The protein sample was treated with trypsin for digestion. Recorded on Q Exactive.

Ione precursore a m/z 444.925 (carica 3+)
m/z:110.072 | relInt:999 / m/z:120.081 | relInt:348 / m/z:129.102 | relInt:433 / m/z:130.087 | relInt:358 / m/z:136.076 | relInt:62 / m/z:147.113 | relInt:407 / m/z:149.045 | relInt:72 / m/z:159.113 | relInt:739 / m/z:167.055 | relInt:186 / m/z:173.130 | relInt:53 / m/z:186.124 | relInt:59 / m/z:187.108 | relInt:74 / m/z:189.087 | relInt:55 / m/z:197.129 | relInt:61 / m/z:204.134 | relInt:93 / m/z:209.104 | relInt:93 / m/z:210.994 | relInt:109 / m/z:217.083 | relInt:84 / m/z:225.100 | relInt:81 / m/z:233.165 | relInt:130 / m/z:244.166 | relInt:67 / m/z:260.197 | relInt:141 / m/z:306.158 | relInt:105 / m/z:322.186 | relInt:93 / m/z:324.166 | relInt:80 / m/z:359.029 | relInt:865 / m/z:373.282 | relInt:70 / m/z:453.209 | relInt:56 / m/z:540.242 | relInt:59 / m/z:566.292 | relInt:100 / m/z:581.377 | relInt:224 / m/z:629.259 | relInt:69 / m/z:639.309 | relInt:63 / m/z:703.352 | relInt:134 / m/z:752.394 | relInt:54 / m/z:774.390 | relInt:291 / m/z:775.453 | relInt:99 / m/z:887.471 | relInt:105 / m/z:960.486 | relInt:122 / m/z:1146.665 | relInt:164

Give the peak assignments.
147.113: y1 +K, 260.197: y2 +L, 373.282: y3 +L, 581.377: y5 +HA, 1146.665: y10, 187.108: b2 +SV, 324.166: b3 +H, 540.242: b5 +SE, 639.309: b6 +V, 752.394: b7 +L, 960.486: b9 +HA, 129.102: y1-H2O, 130.087: y1-NH3, 306.158: b3-H2O, 159.113: a2, 189.087: int(SE-CO), 209.104: int(HA), 217.083: int(SE), 225.100: int(HS), 322.186: int(LHA), 453.209: int(VHSE), 110.072: imm H

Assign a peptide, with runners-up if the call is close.
SVHSEVLHALLK
Estimated probability: 99%

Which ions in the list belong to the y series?
y1, y2, y3, y5 and y10.

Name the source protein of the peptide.
Probable D-serine dehydratase (dsdA, P54555), residues 2 to 13.